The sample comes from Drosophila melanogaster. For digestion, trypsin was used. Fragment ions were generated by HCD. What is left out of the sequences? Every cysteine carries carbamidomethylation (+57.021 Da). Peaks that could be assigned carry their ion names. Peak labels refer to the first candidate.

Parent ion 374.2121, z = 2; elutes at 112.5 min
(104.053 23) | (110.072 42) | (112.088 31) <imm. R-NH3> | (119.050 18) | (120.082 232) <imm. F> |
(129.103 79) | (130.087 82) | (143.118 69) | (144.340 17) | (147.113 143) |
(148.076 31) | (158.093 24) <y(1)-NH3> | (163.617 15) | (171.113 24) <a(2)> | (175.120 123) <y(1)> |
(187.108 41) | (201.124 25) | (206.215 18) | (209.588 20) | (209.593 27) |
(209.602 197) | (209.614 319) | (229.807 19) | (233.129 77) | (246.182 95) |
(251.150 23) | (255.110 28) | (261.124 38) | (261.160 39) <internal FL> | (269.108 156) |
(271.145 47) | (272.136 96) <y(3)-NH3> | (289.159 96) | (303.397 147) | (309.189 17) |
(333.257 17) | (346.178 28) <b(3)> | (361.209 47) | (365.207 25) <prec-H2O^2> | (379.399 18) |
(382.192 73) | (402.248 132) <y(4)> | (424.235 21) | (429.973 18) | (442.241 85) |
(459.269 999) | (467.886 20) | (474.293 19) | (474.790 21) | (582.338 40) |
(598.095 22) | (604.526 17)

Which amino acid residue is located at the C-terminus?
Arginine, i.e. R.

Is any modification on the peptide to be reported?
No modifications to list.

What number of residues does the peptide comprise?
7 amino acid residues.

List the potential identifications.
TPFLGGR
Conf.: 0.85
Close rivals: -

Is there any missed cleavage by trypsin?
None were missed.

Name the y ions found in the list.
y1 and y4.

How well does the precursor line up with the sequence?
+2.8 ppm, based on a calculated m/z of 374.2110.